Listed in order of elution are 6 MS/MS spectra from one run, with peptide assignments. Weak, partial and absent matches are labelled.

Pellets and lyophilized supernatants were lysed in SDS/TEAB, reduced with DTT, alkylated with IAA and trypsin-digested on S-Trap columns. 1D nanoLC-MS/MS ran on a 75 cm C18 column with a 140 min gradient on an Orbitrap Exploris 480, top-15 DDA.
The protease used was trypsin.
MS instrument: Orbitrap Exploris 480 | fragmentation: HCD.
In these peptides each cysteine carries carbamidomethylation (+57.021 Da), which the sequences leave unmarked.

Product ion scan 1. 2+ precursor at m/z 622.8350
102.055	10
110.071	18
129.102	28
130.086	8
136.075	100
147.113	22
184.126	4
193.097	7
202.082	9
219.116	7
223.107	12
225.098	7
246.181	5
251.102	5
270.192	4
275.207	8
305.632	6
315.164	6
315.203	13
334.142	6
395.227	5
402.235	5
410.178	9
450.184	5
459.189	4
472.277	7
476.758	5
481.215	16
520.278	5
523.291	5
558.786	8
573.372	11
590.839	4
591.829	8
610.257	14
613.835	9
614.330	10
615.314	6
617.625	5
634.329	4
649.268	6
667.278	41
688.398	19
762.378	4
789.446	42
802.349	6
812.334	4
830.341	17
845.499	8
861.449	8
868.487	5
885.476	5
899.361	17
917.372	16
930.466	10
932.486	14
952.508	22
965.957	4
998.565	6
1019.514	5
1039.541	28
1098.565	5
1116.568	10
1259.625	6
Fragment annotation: 147.113 (y_1), 885.476 (y_8), 998.565 (y_9), 1098.565 (b_10), 129.102 (y_1-18), 130.086 (y_1-17), 219.116 (a_2), 590.839 (precursor-64(2+)), 613.835 (precursor-18(2+)), 614.330 (precursor-17(2+)), 102.055 (Imm-E)
Proposed sequence: M(+15.99)VLATRPPESK
Probability: 75%
Apparently also in the isolation window: NSLANM(+15.99)KPEVK (2+, m/z 623.83): 202.082 (b_2), 246.181 (y_2), 315.164 (b_3), 472.277 (y_4), 861.449 (y_7), 932.486 (y_8)

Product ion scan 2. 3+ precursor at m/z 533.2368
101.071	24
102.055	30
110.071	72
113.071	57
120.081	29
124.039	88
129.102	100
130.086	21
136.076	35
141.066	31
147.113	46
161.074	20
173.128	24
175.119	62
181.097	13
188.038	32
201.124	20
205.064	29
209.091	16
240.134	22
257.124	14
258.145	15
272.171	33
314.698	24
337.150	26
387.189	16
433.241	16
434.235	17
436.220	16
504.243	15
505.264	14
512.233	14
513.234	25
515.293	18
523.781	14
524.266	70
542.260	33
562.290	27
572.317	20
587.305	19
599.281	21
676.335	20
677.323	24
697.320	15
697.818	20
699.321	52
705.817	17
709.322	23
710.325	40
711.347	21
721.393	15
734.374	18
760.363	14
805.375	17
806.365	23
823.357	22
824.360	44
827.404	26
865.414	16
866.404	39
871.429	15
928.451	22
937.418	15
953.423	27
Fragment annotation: 175.119 (y_1), 505.264 (y_4), 562.290 (y_5), 676.335 (y_6), 805.375 (y_7), 697.320 (y_13(2+)), 205.064 (b_2), 141.066 (b_2-64), 102.055 (Imm-E), 697.818 (y_13(2+) isotope)
Proposed sequence: GM(+15.99)GSLEAMENGSKDR
Probability: 85%

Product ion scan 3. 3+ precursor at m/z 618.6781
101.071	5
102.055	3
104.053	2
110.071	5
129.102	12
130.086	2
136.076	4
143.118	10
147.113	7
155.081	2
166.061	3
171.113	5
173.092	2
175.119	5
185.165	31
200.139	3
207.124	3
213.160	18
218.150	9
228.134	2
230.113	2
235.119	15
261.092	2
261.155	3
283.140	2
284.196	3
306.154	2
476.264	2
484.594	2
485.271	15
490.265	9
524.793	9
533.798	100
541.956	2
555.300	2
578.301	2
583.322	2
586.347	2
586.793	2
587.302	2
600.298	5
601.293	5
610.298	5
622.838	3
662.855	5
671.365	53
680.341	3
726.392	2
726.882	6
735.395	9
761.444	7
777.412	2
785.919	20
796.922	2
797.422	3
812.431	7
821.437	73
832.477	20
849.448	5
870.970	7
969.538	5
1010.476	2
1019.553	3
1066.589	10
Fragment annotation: 175.119 (y_1), 622.838 (y_10(2+)), 671.365 (y_11(2+)), 735.395 (y_12(2+)), 785.919 (y_13(2+)), 821.437 (y_14(2+)), 870.970 (y_15(2+)), 213.160 (b_2), 284.196 (b_3), 662.855 (y_11-17(2+)), 726.392 (y_12-18(2+)), 726.882 (y_12-17(2+)), 777.412 (y_13-17(2+)), 812.431 (y_14-18(2+)), 185.165 (a_2), 155.081 (internal AT-18), 173.092 (internal AT), 230.113 (internal TQ), 101.071 (Imm-Q), 102.055 (Imm-E)
Proposed sequence: LVATQPTSQNQELLRR
Probability: 90%
Apparently also in the isolation window: AVPHATLSIEAK (2+, m/z 618.85): 147.113 (y_1), 171.113 (b_2), 218.150 (y_2), 476.264 (b_5), 761.444 (y_7), 832.477 (y_8), 969.538 (y_9), 1019.553 (b_10), 1066.589 (y_10)

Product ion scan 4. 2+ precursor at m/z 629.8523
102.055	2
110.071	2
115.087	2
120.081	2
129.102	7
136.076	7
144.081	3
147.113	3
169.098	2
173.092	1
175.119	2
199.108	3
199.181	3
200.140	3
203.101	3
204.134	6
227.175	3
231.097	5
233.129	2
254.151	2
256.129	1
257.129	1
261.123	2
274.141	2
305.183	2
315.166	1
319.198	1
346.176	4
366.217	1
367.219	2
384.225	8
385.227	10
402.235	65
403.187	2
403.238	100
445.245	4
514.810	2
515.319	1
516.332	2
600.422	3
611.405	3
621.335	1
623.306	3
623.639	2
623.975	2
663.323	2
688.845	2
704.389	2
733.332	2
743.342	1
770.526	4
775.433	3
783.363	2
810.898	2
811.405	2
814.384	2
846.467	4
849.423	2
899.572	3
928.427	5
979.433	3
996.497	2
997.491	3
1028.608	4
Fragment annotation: 147.113 (y_1), 600.422 (y_5), 770.526 (y_7), 899.572 (y_8), 1028.608 (y_9), 514.810 (y_9(2+)), 231.097 (b_2), 129.102 (y_1-18), 203.101 (a_2), 621.335 (precursor-17(2+)), 102.055 (Imm-E)
Proposed sequence: TEEEGLALLRK
Probability: 90%

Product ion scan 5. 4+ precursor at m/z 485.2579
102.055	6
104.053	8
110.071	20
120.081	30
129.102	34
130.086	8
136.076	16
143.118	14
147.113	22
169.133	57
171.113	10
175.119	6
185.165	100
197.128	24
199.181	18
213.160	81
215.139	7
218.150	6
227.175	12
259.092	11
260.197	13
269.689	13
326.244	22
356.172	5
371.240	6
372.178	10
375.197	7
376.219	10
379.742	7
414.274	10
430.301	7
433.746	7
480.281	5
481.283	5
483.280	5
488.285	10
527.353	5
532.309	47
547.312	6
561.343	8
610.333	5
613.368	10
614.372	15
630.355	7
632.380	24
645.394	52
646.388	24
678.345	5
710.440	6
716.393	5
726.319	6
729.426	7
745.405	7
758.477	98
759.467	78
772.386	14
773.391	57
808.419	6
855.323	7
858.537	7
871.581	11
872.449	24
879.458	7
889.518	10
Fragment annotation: 175.119 (y_1), 630.355 (y_5), 729.426 (y_6), 433.746 (y_7(2+)), 483.280 (y_8(2+)), 371.240 (b_3-18), 102.055 (Imm-E), 110.071 (Imm-H), 120.081 (Imm-F)
Proposed sequence: FKIEPNEDVHVNDLIR
Probability: 90%
Apparently also in the isolation window: VLLLGSGALK (2+, m/z 485.82): 147.113 (y_1), 213.160 (b_2), 260.197 (y_2), 326.244 (b_3), 532.309 (y_6), 645.394 (y_7), 758.477 (y_8)

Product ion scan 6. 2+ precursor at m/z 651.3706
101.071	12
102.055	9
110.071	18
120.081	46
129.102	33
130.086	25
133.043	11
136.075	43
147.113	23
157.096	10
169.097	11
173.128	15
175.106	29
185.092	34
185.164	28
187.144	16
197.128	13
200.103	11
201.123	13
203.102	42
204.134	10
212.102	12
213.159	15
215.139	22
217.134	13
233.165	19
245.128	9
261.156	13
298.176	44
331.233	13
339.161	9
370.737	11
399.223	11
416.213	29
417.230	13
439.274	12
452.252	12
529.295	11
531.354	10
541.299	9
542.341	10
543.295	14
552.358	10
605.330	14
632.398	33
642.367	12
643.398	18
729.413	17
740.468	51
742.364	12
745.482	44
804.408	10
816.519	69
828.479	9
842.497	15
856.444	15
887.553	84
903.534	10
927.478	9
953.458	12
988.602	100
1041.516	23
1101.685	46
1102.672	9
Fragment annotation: 147.113 (y_1), 204.134 (y_2), 416.213 (y_4), 529.295 (y_5), 729.413 (y_7), 842.497 (y_8), 200.103 (b_2), 129.102 (y_1-18), 130.086 (y_1-17), 101.071 (a_1), 642.367 (precursor-18(2+)), 120.081 (Imm-F)
Proposed sequence: QAFLLTVLPDGK
Probability: 90%
Apparently also in the isolation window: IVGDEVEPNVYPIAQALK (3+, m/z 652.35): 213.159 (b_2), 331.233 (y_3), 740.468 (y_7), 742.364 (b_7), 903.534 (y_8), 953.458 (b_9)